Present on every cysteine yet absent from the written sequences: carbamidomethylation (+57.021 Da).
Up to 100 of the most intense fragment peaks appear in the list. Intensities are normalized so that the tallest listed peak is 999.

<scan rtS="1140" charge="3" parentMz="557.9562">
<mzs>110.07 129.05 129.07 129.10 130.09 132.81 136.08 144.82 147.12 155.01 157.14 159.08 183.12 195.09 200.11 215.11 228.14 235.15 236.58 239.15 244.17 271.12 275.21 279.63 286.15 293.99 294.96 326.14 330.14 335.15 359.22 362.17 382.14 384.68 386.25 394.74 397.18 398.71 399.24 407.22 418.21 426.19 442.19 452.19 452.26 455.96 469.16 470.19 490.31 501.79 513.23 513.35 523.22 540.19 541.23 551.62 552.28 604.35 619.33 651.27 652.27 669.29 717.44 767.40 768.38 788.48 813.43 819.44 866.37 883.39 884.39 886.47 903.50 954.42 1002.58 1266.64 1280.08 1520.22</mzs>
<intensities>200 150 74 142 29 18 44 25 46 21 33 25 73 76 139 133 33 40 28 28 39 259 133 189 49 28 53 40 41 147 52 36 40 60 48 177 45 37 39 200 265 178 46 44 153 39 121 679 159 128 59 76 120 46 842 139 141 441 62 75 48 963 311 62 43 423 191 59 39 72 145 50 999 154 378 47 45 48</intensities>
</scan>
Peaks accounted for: 552.28 is p-NH3^3
Candidates, best first:
1. VELEAKVDALNDEIN (confidence 60%)

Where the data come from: The origin of the sample is Homo sapiens. Frag. method: HCD.